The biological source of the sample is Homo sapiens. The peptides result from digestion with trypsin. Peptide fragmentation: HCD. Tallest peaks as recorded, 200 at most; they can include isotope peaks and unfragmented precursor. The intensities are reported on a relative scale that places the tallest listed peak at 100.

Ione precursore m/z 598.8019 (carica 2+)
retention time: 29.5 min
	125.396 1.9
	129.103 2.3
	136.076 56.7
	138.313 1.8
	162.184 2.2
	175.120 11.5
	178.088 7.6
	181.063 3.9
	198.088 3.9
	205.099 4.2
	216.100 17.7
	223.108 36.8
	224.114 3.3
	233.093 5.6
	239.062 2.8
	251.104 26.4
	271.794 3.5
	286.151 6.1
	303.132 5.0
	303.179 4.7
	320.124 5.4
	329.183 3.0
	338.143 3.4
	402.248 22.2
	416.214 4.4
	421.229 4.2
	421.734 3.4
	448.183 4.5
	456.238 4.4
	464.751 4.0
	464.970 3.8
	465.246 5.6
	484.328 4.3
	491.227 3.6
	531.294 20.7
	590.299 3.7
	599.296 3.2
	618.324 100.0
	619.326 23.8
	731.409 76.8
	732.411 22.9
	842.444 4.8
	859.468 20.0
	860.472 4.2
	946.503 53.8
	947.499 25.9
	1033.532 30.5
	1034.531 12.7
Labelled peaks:
175.12	y1 +R
303.18	y2 +Q
402.25	y3 +V
531.29	y4 +Q(deam)
618.32	y5 +S
731.41	y6 +L
859.47	y7 +Q
946.50	y8 +S
1033.53	y9 +S
251.10	b2 +YS
286.15	y2-17
842.44	y7-17
421.23	y7-18^2
464.75	y8-18^2
233.09	b2-18
320.12	b3-18
448.18	b4-18
223.11	a2
198.09	int(SQ-18)
216.10	int(SQ)
303.13	int(SSQ)
329.18	int(SQL)
416.21	int(SSQL)
136.08	immonium Y
224.11	a2 13C
421.73	y7-18^2 13C
619.33	y5 13C
732.41	y6 13C
860.47	y7 13C
947.50	y8 13C
1034.53	y9 13C
Top hit: YSSQLSQ(deam)VQR, probability 0.99
Modified residues: deamidation on Q7
Calculated mass: 1195.5833 Da
Precursor mass error: +5.0 ppm
Intensity explained: 91%
Taxon: Homo sapiens
Order not shown by the fragments: none